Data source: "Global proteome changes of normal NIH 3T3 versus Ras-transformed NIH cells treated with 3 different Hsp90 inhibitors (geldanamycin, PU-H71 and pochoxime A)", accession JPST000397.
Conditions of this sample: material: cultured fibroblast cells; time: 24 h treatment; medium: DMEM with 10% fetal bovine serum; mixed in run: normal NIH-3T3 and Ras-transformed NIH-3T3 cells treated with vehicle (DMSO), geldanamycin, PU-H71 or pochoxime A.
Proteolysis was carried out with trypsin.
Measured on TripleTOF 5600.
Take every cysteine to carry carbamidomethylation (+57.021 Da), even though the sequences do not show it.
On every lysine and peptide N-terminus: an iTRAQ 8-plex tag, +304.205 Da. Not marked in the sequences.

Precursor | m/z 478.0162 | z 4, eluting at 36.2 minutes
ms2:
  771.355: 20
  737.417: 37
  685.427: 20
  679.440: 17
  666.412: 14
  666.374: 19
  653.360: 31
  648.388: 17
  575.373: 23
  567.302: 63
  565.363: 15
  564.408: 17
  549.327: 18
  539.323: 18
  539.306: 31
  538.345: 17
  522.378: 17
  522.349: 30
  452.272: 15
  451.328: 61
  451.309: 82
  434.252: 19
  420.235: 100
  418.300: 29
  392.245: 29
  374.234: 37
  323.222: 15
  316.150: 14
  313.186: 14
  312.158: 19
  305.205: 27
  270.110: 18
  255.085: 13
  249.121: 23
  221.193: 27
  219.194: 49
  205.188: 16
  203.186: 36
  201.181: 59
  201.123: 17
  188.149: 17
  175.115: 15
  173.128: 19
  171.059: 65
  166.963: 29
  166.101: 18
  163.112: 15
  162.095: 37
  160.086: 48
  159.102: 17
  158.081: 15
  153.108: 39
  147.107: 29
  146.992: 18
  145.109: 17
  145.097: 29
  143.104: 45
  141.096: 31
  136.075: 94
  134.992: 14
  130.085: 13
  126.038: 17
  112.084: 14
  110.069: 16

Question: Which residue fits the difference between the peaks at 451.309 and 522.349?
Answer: The residue matching the gap of 71.040 is alanine (A), residue mass 71.037.

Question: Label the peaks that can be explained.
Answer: {"y1 +K": 451.31, "y2 +A": 522.35, "y3 +Y": 685.43, "b1 +D": 420.24, "b2 +F": 567.30, "b3 +V": 666.37, "b4 +A": 737.42, "a1": 392.25, "a2": 539.31, "immonium Y": 136.08}

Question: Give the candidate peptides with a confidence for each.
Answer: DFVASIDATYAK - 0.99

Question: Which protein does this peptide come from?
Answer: DNA replication licensing factor MCM3 (Mcm3, P25206), residues 82 to 93.

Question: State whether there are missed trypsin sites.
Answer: Zero missed sites.

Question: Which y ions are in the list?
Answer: y1, y2 and y3.

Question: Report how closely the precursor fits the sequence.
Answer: Calculated m/z: 478.0186; error: -5.1 ppm.